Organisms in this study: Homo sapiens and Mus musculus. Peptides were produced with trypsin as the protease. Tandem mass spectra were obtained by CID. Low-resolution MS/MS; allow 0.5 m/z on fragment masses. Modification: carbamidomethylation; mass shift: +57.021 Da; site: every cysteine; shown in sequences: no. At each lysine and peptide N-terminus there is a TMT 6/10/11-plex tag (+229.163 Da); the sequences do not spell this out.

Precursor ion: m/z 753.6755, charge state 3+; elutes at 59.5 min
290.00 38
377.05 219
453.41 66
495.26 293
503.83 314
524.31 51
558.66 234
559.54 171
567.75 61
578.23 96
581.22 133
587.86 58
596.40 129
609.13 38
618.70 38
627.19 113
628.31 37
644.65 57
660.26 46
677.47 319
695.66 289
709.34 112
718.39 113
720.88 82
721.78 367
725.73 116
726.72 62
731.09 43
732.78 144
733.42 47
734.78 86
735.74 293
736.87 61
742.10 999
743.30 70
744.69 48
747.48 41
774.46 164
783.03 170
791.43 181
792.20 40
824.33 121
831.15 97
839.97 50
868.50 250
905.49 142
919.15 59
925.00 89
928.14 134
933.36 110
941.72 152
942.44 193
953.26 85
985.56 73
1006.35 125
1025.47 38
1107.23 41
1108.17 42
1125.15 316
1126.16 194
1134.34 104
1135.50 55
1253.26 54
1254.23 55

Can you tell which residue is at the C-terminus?
That is arginine (R).

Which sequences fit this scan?
NSFVNNTQGDEENGFSDR
Confidence: very strong

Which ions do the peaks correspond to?
* 290.00 = y2
* 377.05 = y3
* 503.83 = b7 2+
* 524.31 = y4
* 578.23 = b3
* 581.22 = y5
* 596.40 = b9 2+
* 627.19 = y11 2+
* 660.26 = b4-NH3
* 677.47 = b4
* 709.34 = b11-H2O 2+
* 718.39 = b11 2+
* 725.73 = y13-H2O 2+
* 734.78 = y13 2+
* 783.03 = b12 2+ or y14-H2O 2+
* 791.43 = b5
* 824.33 = y7
* 831.15 = b13-H2O 2+
* 839.97 = b13 2+
* 868.50 = b14 2+
* 905.49 = b6
* 941.72 = b15 2+
* 953.26 = y8
* 985.56 = b16 2+
* 1006.35 = b7
* 1125.15 = y10
* 1126.16 = y10 13C

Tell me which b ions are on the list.
b3, b4, b5, b6, b7, b9, b11, b13, b14, b15 and b16.

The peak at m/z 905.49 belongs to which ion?
At m/z 905.49 the ion is b6, which denotes the first 6 residues (NSFVNN), charge 1+.

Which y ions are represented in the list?
y2, y3, y4, y5, y7, y8, y10, y11 and y13.

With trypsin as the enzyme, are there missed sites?
Missed cleavages: none.